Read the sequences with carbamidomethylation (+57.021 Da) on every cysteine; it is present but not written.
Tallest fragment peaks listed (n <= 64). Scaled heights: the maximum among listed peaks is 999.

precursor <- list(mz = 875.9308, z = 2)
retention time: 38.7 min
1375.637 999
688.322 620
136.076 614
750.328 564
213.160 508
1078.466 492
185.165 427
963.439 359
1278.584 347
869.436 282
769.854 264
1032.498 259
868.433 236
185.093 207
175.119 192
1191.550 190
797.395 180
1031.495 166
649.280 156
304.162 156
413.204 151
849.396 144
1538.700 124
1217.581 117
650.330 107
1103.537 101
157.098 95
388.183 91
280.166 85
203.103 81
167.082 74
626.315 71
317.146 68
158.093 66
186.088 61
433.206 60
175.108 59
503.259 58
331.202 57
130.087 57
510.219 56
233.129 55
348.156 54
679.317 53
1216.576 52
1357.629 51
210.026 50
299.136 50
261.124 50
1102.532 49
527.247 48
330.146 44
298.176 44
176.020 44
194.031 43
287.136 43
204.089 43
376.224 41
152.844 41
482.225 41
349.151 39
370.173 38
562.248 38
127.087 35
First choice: VLYPSIDNVTSEEER - 0.99
PTMs: none
Mass error: +2.8 ppm
Cleavages seen: 13 of 14
Protein match: Hemerythrin-like domain-containing protein (NITINOP_0618, A0A0S4KQH7)
Species: Candidatus Nitrospira
Precursor neutral mass: 1749.847 Da
Interpreted peaks: imm(Y) 136.076 | int PS-CO 157.098 | y(1)-NH3 158.093 | int PS-H2O 167.082 | y(1) 175.119 | int PS 185.093 | a(2) 185.165 | b(2) 213.160 | int YP-CO 233.129 | int YP 261.124 | int PSI-H2O 280.166 | y(2)-NH3 287.136 | int PSI 298.176 | y(2) 304.162 | int YPS-H2O 330.146 | int YPS 348.156 | b(3) 376.224 | int PSID 413.204 | y(3) 433.206 | y(8) 2+ 482.225 | int PSIDN 527.247 | y(4) 562.248 | int PSIDNV 626.315 | y(5) 649.280 | y(12)-H2O 2+ 679.317 | y(12) 2+ 688.322 | y(6) 750.328 | y(13) 2+ 769.854 | y(7) 849.396 | y(8) 963.439 | y(9) 1078.466 | y(10) 1191.550 | y(11) 1278.584 | y(12)-H2O 1357.629 | y(12) 1375.637 | y(13) 1538.700

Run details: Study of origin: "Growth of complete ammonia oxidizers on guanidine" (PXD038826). This sample is of Candidatus Nitrospira inopinata origin. For digestion, trypsin was used. Instrument: Q Exactive HF; fragmentation: HCD.